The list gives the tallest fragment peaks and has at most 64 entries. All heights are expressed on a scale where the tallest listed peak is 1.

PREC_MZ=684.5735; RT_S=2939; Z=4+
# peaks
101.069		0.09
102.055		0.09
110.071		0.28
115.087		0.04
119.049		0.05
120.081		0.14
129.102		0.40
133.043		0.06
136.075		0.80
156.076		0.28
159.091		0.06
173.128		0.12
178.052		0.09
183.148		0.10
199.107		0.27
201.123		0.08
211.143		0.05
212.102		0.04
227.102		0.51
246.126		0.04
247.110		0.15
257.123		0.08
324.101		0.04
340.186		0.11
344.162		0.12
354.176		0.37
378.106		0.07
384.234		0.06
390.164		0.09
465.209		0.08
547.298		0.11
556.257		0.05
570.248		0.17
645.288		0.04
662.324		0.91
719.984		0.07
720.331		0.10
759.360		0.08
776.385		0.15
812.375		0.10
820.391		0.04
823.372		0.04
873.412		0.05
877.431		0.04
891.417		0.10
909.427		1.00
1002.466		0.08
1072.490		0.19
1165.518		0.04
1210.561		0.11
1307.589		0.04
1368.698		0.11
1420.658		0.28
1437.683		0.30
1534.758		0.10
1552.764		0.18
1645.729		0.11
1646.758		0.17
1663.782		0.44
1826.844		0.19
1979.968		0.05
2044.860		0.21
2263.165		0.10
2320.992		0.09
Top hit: RQVYDPKYC[Carbamidomethyl]LNPEYPELSEPTH (prob. 0.99)
Modified residues: carbamidomethylation on C9
Chemical formula: C122H179N31O39S
Theoretical neutral mass: 2734.2697 Da
Error: -1.8 ppm
Share of listed intensity explained: 71%
Bonds covered: 12 of 21
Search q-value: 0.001
From protein: Calponin-1 (Cnn1, Q08091)
Protein positions: 265-286
Species: Mus musculus
Order taken from the database: R1-V3, P6-C9, L10-N11, P12-E13, E16-L17, S18-E19
What each peak is: y1+ (156.08), y2+ (257.12), y3+ (354.18), y5+ (570.25), y7+ (812.38), y8+ (909.43), y9+ (1072.49), b3+ (384.23), b4+ (547.30), b5+ (662.32), b9+ (1210.56), b11+ (1437.68), b13+ (1663.78), b14+ (1826.84), y4-H2O+ (465.21), y8-H2O+ (891.42), b11-NH3+ (1420.66), b12-NH3++ (759.36), b13-NH3+ (1646.76), int LS-CO (173.13), int PT (199.11), int LS (201.12), int NP (212.10), int PE (227.10), int YC[Carbamidomethyl] (324.10), int PEL (340.19), int PEY (390.16), int PELSE (556.26), E immonium (102.06), H immonium (110.07), C(cam) immonium (133.04), Y immonium (136.08)

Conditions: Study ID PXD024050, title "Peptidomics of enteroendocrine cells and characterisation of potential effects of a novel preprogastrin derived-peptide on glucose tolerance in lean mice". The analysed material came from Mus musculus. Keep in mind that nobody digested this sample with a protease before measuring it. What were the spectra measured on? Q Exactive.